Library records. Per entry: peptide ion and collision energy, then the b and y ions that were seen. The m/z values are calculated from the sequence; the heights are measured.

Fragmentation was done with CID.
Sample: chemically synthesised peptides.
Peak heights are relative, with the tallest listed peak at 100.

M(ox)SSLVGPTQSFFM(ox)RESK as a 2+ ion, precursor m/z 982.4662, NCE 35
322.107 1 b3
363.187 3 y3
435.191 9 b4
519.289 8 y4
524.250 1 y8++
534.259 9 b5
588.279 3 y9++
591.281 2 b6
666.324 8 y5
688.333 2 b7
715.840 37 y12++
765.375 15 y13++
789.381 8 b8
801.376 3 b14++
813.392 10 y6
821.917 12 y14++
865.433 12 y15++
865.897 16 b15++
908.949 7 y16++
909.413 23 b16++
917.440 10 b9
960.461 28 y7
1004.472 2 b10
1047.493 22 y8
1151.540 5 b11
1175.551 10 y9
1276.599 1 y10
1298.609 4 b12
1373.652 31 y11
1430.673 100 y12
1445.644 2 b13
1529.742 19 y13
1601.745 1 b14
1642.826 2 y14
1729.858 1 y15
1730.788 9 b15
1816.890 1 y16
1817.820 1 b16

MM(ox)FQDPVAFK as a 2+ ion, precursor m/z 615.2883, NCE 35
279.083 22 b2
281.173 1 y5++
294.181 10 y2
365.218 11 y3
402.716 1 y7++
426.152 13 b3
464.287 1 y4
476.250 2 y8++
549.768 17 y9++
554.210 8 b4
561.340 46 y5
669.237 29 b5
676.366 24 y6
766.290 1 b6
804.425 21 y7
865.358 10 b7
936.395 12 b8
951.493 100 y8
1083.464 11 b9
1098.529 3 y9

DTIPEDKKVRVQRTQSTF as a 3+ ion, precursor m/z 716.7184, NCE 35
217.082 1 b2
267.134 1 y2
330.166 1 b3
354.166 1 y3
370.190 1 y6++
400.195 1 b7++
427.219 1 b4
434.220 1 y7++
464.243 1 b8++
482.225 1 y4
556.261 1 b5
561.804 1 y9++
583.272 1 y5
591.828 1 b10++
611.339 1 y10++
641.362 1 b11++
671.288 1 b6
675.386 3 y11++
705.391 1 b12++
739.373 13 y6
739.434 13 y12++
783.442 1 b13++
796.947 8 y13++
799.383 1 b7
861.468 4 y14++
867.432 1 y7
897.995 1 b15++
909.995 100 y15++
927.478 1 b8
941.511 1 b16++
966.500 4 y8
966.537 4 y16++
1017.061 1 y17++
1026.547 1 b9
1122.601 1 y9
1182.648 1 b10
1221.670 1 y10

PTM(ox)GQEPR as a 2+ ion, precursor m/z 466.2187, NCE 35
175.119 16 y1
199.108 27 b2
265.140 1 y4++
272.172 100 y2
293.651 1 y5++
346.143 15 b3
367.169 18 y6++
401.214 32 y3
403.165 9 b4
417.692 40 y7++
529.273 15 y4
531.223 12 b5
586.294 80 y5
660.266 43 b6
733.330 87 y6
757.319 4 b7
834.377 36 y7

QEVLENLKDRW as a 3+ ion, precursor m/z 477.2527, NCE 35
181.103 1 y2++
205.097 4 y1
238.616 1 y3++
258.108 4 b2
302.664 5 y4++
357.177 2 b3
359.206 5 y5++
361.198 11 y2
416.227 37 y6++
476.225 3 y3
477.766 1 b8++
480.749 9 y7++
535.280 1 b9++
537.291 100 y8++
586.825 53 y9++
599.304 1 b5
604.320 11 y4
651.346 4 y10++
713.346 1 b6
717.404 2 y5
826.430 1 b7
831.447 1 y6